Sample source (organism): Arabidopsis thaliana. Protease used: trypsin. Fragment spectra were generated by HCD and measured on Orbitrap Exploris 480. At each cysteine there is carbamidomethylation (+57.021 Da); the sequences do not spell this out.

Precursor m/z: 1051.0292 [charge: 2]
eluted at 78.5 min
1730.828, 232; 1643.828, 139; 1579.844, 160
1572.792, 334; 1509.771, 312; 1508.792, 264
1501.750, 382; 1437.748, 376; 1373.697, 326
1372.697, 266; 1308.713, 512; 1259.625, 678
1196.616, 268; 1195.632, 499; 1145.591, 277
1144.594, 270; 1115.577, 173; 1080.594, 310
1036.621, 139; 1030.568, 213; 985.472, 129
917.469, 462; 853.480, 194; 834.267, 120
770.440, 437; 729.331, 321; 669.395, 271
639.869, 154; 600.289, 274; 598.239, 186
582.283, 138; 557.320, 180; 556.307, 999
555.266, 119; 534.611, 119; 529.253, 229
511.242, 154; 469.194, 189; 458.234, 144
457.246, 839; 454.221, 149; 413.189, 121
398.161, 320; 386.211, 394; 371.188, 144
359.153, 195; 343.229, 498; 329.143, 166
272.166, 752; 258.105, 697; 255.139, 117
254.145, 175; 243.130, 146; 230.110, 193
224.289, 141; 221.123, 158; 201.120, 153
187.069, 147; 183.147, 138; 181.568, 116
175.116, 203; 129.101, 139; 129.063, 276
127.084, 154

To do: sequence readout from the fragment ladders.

From precursor m/z 1051.0292 and charge 2+, the neutral mass comes to 2100.044 Da.

y ladder (C-terminus first), start = water + proton (19.018):
y1 175.116: +156.098 = R
y2 272.166: +97.050 = P
y3 386.211: +114.045 = N
y4 457.246: +71.035 = A
y5 556.307: +99.061 = V
y6 669.395: +113.088 = L/I
y7 770.440: +101.045 = T
y8 917.469: +147.029 = M(+15.99)
y9 1030.568: +113.099 = L/I
y10 1144.594: +114.026 = N
y11 1259.625: +115.031 = D
y12 1372.697: +113.072 = L/I
y13 1501.750: +129.053 = E
y14 1572.792: +71.042 = A
y15 1643.828: +71.036 = A
Last y -> MH+ (whole peptide): 457.22 = unidentified residues

Series: b; read from: N-terminus; start: a proton (1.007):
b 129.063: +128.056 = a mass that would fit Q, or A + G
b 258.105: +129.042 = E
b 371.188: +113.083 = L/I
b 529.253: +158.065 = a mass that would fit A + S, or G + T
b 600.289: +71.036 = A
b 729.331: +129.042 = E

Given the precursor mass, the b ion at 371.188 and the y ion at 1643.828 break bonds that are 87.04 apart: S

These singly charged ions give only part of the sequence: [128.056]ELSAAELDNLM[Oxidation]TLVANPR. Mass does not tell L from I, so L stands for either.

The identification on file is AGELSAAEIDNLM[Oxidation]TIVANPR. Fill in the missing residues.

AG accounts for the 128.056 gap (calc. 128.059).
Calculated mass 2100.052 Da; observed 2100.044 Da.

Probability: 0.99
Fragment annotation: b2 (129.063) | y1 (175.116) | GE internal (187.069) | LS internal (201.120) | a3 (230.110) | EL internal (243.130) | y2-NH3 (255.139) | b3 (258.105) | y2 (272.166) | SAAE internal (359.153) | b4 (371.188) | y3 (386.211) | y4 (457.246) | b6-H2O (511.242) | b6 (529.253) | y5 (556.307) | b7-H2O (582.283) | b7 (600.289) | y6 (669.395) | b8 (729.331) | y7 (770.440) | y8-CH4SO (853.480) | y8 (917.469) | y9 (1030.568) | y10-CH4SO (1080.594) | y10 (1144.594) | y10 M+1 (1145.591) | y11-CH4SO (1195.632) | y11 (1259.625) | y12-CH4SO (1308.713) | y12 (1372.697) | y12 M+1 (1373.697) | y13-CH4SO (1437.748) | y13 (1501.750) | y14-CH4SO (1508.792) | y14 (1572.792) | y15 (1643.828) | y16 (1730.828)